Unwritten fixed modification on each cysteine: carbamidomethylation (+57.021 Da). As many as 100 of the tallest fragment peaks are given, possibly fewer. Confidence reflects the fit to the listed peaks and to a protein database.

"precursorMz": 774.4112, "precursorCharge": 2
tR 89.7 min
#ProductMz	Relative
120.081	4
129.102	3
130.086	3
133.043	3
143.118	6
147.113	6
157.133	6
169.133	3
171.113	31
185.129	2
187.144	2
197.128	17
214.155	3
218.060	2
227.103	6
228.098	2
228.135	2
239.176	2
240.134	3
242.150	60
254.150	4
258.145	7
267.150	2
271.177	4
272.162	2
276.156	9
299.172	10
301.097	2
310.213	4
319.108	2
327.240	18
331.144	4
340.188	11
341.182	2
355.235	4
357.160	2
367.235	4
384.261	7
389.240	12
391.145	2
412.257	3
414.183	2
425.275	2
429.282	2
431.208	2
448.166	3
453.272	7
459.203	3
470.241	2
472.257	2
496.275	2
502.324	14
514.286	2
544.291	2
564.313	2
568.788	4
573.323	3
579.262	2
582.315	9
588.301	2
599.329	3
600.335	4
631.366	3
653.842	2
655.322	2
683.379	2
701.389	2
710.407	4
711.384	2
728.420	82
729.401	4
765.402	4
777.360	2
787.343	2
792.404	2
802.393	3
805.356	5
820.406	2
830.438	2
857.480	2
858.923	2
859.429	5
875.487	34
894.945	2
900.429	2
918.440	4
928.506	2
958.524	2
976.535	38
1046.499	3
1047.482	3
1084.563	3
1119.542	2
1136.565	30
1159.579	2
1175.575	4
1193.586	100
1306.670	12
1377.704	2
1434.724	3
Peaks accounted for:
- y1 +K, 147.113
- y2 +E, 276.156
- y3 +L, 389.240
- y4 +L, 502.324
- y5 +E, 631.366
- y6 +P, 728.420
- y7 +F, 875.487
- y8 +T, 976.535
- y9 +C, 1136.565
- y9(2+), 568.788
- y10 +G, 1193.586
- y11 +L, 1306.670
- y11(2+), 653.842
- y12 +A, 1377.704
- y13 +G, 1434.724
- b2 +LG, 171.113
- b3 +A, 242.150
- b4 +L, 355.235
- b5 +G, 412.257
- b8 +CTF, 820.406
- b10 +PE, 1046.499
- b11 +L, 1159.579
- y1-H2O, 129.102
- y1-NH3, 130.086
- y2-H2O, 258.145
- y6-H2O, 710.407
- y7-H2O, 857.480
- y8-H2O, 958.524
- y9-NH3, 1119.542
- y10-H2O, 1175.575
- b7-H2O, 655.322
- b8-H2O, 802.393
- a2, 143.118
- a3, 214.155
- a4, 327.240
- a5, 384.261
- a8, 792.404
- prec-H2O(2+), 765.402
- internal-AL-CO, 157.133
- internal-AL, 185.129
- internal-GC, 218.060
- internal-PE, 227.103
- internal-GALG, 299.172
- internal-GCT-H2O, 301.097
- internal-GCT, 319.108
- internal-LGC, 331.144
- internal-PEL, 340.188
- internal-PELL, 453.272
- internal-PELLE, 582.315
- imm(F), 120.081
- imm(C(cam)), 133.043
Peptide candidates:
1) LGALGCTFPELLEK | confident, 99%
Molecular formula: C70H114N16O21S | Matched intensity: 81% | Backbone bonds with an ion: 13 of 13 | Cleavage: one end was not made by the enzyme | Residues the ladder does not order: none

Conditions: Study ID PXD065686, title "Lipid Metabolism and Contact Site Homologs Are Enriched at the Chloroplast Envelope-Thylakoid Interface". Species: Lathyrus oleraceus. Sample conditions: material: chloroplast membrane fraction; extract: sucrose gradient membrane fraction, in-gel tryptic digest. Digestion of the proteins employed trypsin. Run on Orbitrap Eclipse.